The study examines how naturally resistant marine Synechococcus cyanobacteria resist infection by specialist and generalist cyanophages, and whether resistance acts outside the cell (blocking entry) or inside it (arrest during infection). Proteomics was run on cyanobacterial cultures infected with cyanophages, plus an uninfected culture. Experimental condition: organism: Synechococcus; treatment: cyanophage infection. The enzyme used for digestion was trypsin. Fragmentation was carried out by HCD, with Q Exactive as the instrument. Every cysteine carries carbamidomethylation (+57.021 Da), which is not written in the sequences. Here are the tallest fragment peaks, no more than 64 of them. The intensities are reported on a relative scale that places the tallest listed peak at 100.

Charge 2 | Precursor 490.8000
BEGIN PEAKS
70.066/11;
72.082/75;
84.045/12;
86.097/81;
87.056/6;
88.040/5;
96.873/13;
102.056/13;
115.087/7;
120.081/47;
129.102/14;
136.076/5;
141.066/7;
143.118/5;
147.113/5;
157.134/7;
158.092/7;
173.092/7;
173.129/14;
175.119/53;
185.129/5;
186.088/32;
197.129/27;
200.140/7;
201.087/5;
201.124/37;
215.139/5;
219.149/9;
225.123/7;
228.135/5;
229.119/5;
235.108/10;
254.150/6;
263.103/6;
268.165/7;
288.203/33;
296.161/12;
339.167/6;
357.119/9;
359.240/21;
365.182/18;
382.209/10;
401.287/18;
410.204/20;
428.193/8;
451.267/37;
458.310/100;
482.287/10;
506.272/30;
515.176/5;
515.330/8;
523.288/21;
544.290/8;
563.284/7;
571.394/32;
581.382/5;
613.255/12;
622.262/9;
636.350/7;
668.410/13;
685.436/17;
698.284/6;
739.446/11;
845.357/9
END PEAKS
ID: (-17.03)-QLANLGLLR
Confidence: near certain
Close rivals: none in contention
Mods: cyclisation to pyroglutamate on the N-terminus; Molecular formula: C44H77N13O12; Precursor mass error: +4.1 ppm; Neutral mass: 979.585 Da
Marked peaks:
m/z 458.310: y4
m/z 86.097: immonium L/I
m/z 175.119: y1
m/z 288.203: y2
m/z 571.394: y5
m/z 186.088: int AN
m/z 197.129: a2
m/z 523.288: b5
m/z 410.204: b4
m/z 401.287: y3
m/z 685.436: y6
m/z 668.410: y6-NH3
m/z 296.161: b3
m/z 84.045: a1
m/z 739.446: y7-NH3
m/z 382.209: a4
m/z 482.287: parent-NH3 2+
m/z 158.092: y1-NH3
m/z 563.284: b6-NH3
m/z 225.123: b2
m/z 200.140: int NL-CO
m/z 268.165: a3
m/z 157.134: int LA-CO
m/z 87.056: immonium N
m/z 228.135: int NL
m/z 185.129: int LA